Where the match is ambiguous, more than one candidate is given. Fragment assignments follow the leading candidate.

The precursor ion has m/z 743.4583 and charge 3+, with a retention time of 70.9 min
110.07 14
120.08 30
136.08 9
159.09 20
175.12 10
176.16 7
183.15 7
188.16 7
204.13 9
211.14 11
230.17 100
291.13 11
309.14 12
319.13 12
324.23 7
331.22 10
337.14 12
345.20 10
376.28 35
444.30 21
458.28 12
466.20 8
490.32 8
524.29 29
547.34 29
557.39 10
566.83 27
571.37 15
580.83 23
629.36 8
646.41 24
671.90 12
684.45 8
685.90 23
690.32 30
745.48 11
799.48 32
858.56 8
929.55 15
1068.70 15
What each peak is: [(376.28, "y1 +K[TMT6plex]"), (490.32, "y2 +N"), (547.34, "y3 +G"), (646.41, "y4 +V"), (745.48, "y5 +V"), (858.56, "y6 +L"), (1068.70, "y8 +PL"), (690.32, "b4"), (524.29, "b5 2+ +K[TMT6plex]"), (580.83, "b6 2+ +I"), (629.36, "b7 2+ +P"), (685.90, "b8 2+ +L"), (324.23, "int. IPL"), (230.17, "whole tag")]
Peptide: [TMT6plex]-SEEDK[TMT6plex]IPLLVVGNK[TMT6plex] [high]
PTMs: a TMT 6/10/11-plex tag on the N-terminus, a TMT 6/10/11-plex tag on K5 and a TMT 6/10/11-plex tag on K14; Molecular formula: C92[13C]12H177N20[15N]3O29; Error: +6.0 ppm; Share of listed intensity explained: 50%; Measured neutral mass: 2227.353 Da; Residues whose order the peaks leave open: S1-D4

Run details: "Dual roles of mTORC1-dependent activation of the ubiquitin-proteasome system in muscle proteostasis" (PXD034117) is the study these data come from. Sample species: Mus musculus. Sample details: material: skeletal muscle. Enzymatic digestion was performed using trypsin. The peptides were measured on Q Exactive HF.